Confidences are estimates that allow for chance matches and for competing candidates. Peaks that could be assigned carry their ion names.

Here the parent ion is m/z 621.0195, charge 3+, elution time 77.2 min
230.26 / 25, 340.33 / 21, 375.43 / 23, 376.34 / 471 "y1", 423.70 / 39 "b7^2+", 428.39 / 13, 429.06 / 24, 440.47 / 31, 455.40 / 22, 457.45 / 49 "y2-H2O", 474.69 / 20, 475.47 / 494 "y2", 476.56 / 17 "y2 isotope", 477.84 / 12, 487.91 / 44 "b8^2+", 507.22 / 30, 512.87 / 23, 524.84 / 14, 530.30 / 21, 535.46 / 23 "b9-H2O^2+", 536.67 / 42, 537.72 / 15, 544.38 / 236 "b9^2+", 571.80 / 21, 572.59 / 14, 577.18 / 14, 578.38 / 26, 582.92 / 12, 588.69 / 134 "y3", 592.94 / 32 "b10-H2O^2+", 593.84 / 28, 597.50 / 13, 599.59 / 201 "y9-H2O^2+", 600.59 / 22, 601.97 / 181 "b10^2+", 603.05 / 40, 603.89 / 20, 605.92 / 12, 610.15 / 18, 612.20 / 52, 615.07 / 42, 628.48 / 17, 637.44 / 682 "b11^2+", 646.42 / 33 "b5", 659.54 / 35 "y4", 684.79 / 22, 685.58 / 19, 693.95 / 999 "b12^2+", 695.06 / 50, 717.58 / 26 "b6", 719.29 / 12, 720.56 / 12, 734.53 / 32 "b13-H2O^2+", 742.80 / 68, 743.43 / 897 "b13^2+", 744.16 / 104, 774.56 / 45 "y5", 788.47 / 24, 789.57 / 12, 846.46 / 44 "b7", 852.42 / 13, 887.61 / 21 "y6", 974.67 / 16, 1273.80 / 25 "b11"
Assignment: [+229.1629]-SSGGQAEQLDALVK[+229.1629], 0.99
Chemical formula: C74[13C]8H139N19[15N]2O27 | Calculated monoisotopic mass: 1860.0358 Da | Share of listed intensity explained: 82% | Bonds covered: 9 of 13 | Measured neutral mass: 1860.037 Da | Peptide ends: one end was not made by the enzyme

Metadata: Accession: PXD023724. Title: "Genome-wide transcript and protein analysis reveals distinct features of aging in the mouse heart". Species of origin: Mus musculus. The sample: strain: Diversity Outbred; material: heart; mixed in run: 10 mice of ages 6, 12 and 18 months, both sexes. The digestion used trypsin. Setup: Orbitrap Fusion, CID. The fragment scans are low resolution (about ±0.5 m/z).